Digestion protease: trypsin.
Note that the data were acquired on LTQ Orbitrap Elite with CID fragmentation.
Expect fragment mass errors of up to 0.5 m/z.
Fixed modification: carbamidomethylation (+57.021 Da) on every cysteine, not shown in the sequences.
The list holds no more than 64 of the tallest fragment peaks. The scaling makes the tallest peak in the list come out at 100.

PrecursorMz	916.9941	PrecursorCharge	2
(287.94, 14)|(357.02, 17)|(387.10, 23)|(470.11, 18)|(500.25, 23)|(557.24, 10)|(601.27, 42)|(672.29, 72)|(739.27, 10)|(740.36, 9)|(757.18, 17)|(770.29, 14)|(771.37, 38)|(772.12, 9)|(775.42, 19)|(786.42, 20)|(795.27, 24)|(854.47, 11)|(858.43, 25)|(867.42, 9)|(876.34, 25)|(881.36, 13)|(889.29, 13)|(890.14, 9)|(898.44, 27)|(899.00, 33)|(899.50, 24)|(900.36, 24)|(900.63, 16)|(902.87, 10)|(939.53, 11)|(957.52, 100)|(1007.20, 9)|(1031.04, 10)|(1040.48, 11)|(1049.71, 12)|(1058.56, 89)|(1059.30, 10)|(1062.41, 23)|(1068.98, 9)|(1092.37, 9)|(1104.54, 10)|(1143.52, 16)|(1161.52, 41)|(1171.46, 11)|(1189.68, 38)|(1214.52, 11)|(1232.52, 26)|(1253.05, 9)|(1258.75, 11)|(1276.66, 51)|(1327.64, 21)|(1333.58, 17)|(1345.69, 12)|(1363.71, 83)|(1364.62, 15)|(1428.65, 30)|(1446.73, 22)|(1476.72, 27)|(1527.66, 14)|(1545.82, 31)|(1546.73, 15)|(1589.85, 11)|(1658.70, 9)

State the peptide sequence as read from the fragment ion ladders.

Precursor m/z = 916.9941, charge = 2+, neutral mass = 1831.974 Da.

Reading from the C-terminal end, the y series starts at water plus a proton (19.018):
y(n) 387.10: +368.08 = an unread stretch
y(n) 500.25: +113.15 = L/I
y(n) 601.27: +101.02 = T
y(n) 672.29: +71.02 = A
y(n) 771.37: +99.08 = V
y(n) 957.52: +186.15 = possibly W, or A + D, or E + G, or S + V
y(n) 1058.56: +101.04 = T
y(n) 1189.68: +131.12 = M
y(n) 1276.66: +86.98 = S
y(n) 1363.71: +87.05 = S
y(n) 1476.72: +113.01 = L/I
y(n) 1589.85: +113.13 = L/I
End of the y ladder to MH+: 243.13 = possibly D + K/Q, or E + N, or G + W, or R + S

b series, N-terminal residue first, counted from a proton (1.007):
b(n) 357.02: +356.01 = an unread stretch
b(n) 470.11: +113.09 = L/I
b(n) 557.24: +87.13 = S
b(n) 775.42: +218.18 = possibly A + F, or A + M(+15.99), or M + S
b(n) 876.34: +100.92 = T
b(n) 1062.41: +186.07 = possibly W, or A + D, or E + G, or S + V
b(n) 1161.52: +99.11 = V
b(n) 1232.52: +71.00 = A
b(n) 1333.58: +101.06 = T
b(n) 1446.73: +113.15 = L/I
b(n) 1545.82: +99.09 = V
b(n) 1658.70: +112.88 = L/I
What remains between the final b ion and the whole peptide (MH+, less water)? 156.27 = R

Result: [243.13]LLSSMT[186.07]VATLVLR, incomplete where a mass is shown. Read L as L or I.

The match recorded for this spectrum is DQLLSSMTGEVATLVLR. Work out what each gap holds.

243.13: DQ, 243.086 by calculation
186.07: GE, 186.064 by calculation
Whole peptide: calculated 1831.971 Da, measured 1831.974.

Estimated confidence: secure, 99%
Peak assignments: 357.02 -> b3+, 387.10 -> y3+, 470.11 -> b4+, 500.25 -> y4+, 557.24 -> b5+, 601.27 -> y5+, 672.29 -> y6+, 771.37 -> y7+, 775.42 -> b7+, 858.43 -> b8-H2O+, 876.34 -> b8+, 939.53 -> y9-H2O+, 957.52 -> y9+, 1058.56 -> y10+, 1062.41 -> b10+, 1143.52 -> b11-H2O+, 1161.52 -> b11+, 1189.68 -> y11+, 1214.52 -> b12-H2O+, 1232.52 -> b12+, 1276.66 -> y12+, 1333.58 -> b13+, 1345.69 -> y13-H2O+, 1363.71 -> y13+, 1364.62 -> y13+ iso1, 1428.65 -> b14-H2O+, 1446.73 -> b14+, 1476.72 -> y14+, 1527.66 -> b15-H2O+, 1545.82 -> b15+, 1546.73 -> b15+ iso1, 1589.85 -> y15+, 1658.70 -> b16+